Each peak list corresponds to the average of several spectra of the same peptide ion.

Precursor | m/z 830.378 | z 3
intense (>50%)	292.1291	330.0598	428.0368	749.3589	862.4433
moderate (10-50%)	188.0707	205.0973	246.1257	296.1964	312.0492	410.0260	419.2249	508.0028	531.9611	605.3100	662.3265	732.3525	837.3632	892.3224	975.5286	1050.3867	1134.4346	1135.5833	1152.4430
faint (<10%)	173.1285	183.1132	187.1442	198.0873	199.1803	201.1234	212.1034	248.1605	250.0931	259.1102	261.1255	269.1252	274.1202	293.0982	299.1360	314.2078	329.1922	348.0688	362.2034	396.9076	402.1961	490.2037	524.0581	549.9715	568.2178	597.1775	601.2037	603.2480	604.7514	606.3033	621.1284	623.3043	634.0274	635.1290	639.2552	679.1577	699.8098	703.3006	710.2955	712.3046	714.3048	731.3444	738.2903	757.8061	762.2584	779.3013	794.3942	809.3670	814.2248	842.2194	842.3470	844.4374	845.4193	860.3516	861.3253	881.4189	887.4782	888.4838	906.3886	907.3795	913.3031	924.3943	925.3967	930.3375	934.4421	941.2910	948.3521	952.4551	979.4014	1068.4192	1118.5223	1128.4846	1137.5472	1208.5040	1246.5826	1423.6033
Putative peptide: ISLPTS(ph)C(cam)ASAGTQC(cam)LISGWGNTK (confidence 40%) or ISLPT(ph)SC(cam)ASAGTQC(cam)LISGWGNTK (confidence 25%) or ISLPTSC(cam)AS(ph)AGTQC(cam)LISGWGNTK (confidence 25%)
Same sequence; the site is what is uncertain.
Assignments (best match): a2 = 173.1285 | b2-H2O = 183.1132 | b2 = 201.1234 | y2 = 248.1605 | b3-H2O = 296.1964 | b3 = 314.2078 | y3 = 362.2034 | y4-NH3 = 402.1961 | y4 = 419.2249 | int PTS(ph)C(cam)A = 597.1775 | y5 = 605.3100 | y5 M+1 = 606.3033 | y11-H2O^2 = 623.3043 | y6 = 662.3265 | y7-H2O = 731.3444 | y7 = 749.3589 | y8-H2O = 844.4374 | y8-NH3 = 845.4193 | y8 = 862.4433 | y9 = 975.5286 | b9-H2O = 979.4014 | y10-NH3 = 1118.5223 | b12-H2O = 1208.5040 | y11-NH3 = 1246.5826

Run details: This sample is of Escherichia coli origin. Ions fragmented via HCD.